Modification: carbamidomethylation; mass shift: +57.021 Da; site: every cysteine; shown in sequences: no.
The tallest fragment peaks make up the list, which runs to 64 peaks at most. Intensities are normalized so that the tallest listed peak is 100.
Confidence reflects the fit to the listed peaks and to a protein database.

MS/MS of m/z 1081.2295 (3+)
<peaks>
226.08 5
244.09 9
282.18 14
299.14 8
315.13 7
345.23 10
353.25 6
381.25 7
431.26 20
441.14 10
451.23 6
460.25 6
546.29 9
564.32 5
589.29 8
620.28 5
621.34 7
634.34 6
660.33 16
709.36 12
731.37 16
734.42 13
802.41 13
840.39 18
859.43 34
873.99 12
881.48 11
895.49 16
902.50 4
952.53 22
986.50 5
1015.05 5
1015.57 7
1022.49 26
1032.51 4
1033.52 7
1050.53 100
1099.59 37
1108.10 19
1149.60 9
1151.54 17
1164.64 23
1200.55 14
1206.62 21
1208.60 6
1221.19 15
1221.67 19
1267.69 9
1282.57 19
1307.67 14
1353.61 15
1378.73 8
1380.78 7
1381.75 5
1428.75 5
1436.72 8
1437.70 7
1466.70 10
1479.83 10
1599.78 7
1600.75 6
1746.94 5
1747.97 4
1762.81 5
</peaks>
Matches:
#1 LAHEIGIFAFPALVYYETGVPIMYDGNLK (confidence 99%)
Modifications: none; Molecular formula: C155H229N33O41S; Theoretical neutral mass: 3240.6569 Da; Error: +3.0 ppm; Explained intensity: 48%; Cleavages seen: 20 of 28; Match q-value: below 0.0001; Protein match: Hulk, isoform M (hlk, A0A0B4K7H1); Residues: 643-671; Protein's organism: Drosophila melanogaster; Neutral mass: 3240.667 Da
Peak labels:
282.18	PAL internal
381.25	PALV internal
431.26	y4
451.23	b4
546.29	y5
564.32	b5
620.28	PIMYD internal
621.34	b6
634.34	b12++
709.36	y6
734.42	b7
840.39	y7
881.48	b8
952.53	b9
1032.51	y9-H2O
1033.52	y9-NH3
1050.53	y9
1099.59	b10
1149.60	y10
1206.62	y11
1267.69	b12
1307.67	y12
1380.78	b13
1436.72	y13
1479.83	b14
1599.78	y14
1762.81	y15

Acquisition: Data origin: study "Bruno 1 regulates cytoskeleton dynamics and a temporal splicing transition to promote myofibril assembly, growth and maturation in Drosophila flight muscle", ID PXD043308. The sample is from Drosophila melanogaster. Experimental condition: material: flight muscle. Enzymatic digestion was performed using trypsin. For these measurements the instrument was Q Exactive HF and fragmentation was done by HCD.